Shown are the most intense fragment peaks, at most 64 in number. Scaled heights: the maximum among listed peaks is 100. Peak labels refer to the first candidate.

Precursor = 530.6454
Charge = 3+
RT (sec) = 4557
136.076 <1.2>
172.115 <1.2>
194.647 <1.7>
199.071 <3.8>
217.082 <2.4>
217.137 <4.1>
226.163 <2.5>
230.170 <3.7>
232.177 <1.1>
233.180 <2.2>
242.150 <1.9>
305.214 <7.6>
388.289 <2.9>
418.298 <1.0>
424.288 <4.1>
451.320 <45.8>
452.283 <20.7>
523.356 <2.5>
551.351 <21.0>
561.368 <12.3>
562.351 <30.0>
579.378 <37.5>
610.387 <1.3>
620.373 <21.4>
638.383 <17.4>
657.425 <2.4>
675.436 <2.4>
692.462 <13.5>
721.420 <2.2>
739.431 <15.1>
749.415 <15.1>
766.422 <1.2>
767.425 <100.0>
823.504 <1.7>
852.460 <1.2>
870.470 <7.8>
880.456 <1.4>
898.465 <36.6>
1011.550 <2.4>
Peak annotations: y1 451.320, y1^2+ 226.163, y2 579.378, y3 692.462, y4 823.504, b1 452.283, b2 551.351, b3 638.383, b4 767.425, b5 898.465, b6 1011.550, y2-H2O 561.368, y2-NH3 562.351, y3-NH3 675.436, b3-H2O 620.373, b4-H2O 749.415, b5-H2O 880.456, a1 424.288, a2 523.356, a3 610.387, a4 739.431, a5 870.470, int(SE-H2O) 199.071, int(SE) 217.082, int(LQ) 242.150, whole tag 305.214
Best match: [+304.2071]-FVSEMLQK[+304.2071]
P(correct): 99%
Molecular formula: C60[13C]14H122N12[15N]4O19S | Calculated mass: 1588.9144 Da | Error: -0.0 ppm | Explained intensity: 94% | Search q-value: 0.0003 | Protein's organism: Rattus norvegicus

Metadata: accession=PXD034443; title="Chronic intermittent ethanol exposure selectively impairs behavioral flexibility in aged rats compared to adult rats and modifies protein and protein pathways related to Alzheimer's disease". Species: Rattus norvegicus. Recorded for this sample: material: hippocampus; time: aged (70 weeks old at start); tmt mix: ethanol gavage and water gavage rats; fraction: 15. Protease used: trypsin. The instrument used was Q Exactive HF.